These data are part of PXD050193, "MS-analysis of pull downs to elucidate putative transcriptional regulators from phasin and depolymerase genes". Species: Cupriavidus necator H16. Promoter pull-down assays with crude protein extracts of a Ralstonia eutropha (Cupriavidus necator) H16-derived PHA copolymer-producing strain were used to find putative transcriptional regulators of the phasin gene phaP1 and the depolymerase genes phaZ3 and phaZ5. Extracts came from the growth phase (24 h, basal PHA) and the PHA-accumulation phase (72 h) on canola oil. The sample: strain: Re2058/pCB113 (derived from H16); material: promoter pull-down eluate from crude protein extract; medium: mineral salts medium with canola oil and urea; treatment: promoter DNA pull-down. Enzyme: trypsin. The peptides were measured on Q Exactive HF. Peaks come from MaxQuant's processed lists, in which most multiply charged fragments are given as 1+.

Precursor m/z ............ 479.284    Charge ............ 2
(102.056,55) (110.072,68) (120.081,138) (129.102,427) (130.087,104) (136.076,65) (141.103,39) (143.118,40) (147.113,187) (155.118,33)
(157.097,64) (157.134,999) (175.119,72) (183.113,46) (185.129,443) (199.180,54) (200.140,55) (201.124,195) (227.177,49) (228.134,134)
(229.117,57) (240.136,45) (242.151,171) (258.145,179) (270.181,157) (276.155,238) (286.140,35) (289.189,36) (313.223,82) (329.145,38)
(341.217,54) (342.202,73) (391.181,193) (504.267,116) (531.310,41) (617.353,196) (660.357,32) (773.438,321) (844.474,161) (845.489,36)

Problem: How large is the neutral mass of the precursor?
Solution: That works out to 956.553 Da: (m/z − 1.00728) × 2.

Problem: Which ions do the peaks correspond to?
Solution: y(1) +K 147.113 | y(2) +E 276.155 | y(3) +D 391.181 | y(4) +L 504.267 | y(5) +L 617.353 | y(7) +GV 773.438 | y(8) +A 844.474 | b(2) +LA 185.129 | b(3) +G 242.151 | b(4) +V 341.217 | y(1)-H2O 129.102 | y(1)-NH3 130.087 | y(2)-H2O 258.145 | a(2) 157.134 | a(4) 313.223 | int GV 157.097 | int LL-CO 199.180 | int LD-CO 201.124 | int LL 227.177 | int AGV 228.134 | int LD 229.117 | int GVL 270.181 | int LLD 342.202 | imm E 102.056

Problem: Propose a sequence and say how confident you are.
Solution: LAGVLLDEK
How sure: 0.99

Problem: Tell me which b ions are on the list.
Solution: b2, b3 and b4.

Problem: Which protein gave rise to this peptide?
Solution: Ancillary SecYEG translocon subunit (H16_A2362, Q0K964), residues 132 to 140.

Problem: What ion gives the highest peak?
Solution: Peak at m/z 157.134, assigned a(2): the first 2 residues (LA), charge 1+, minus CO.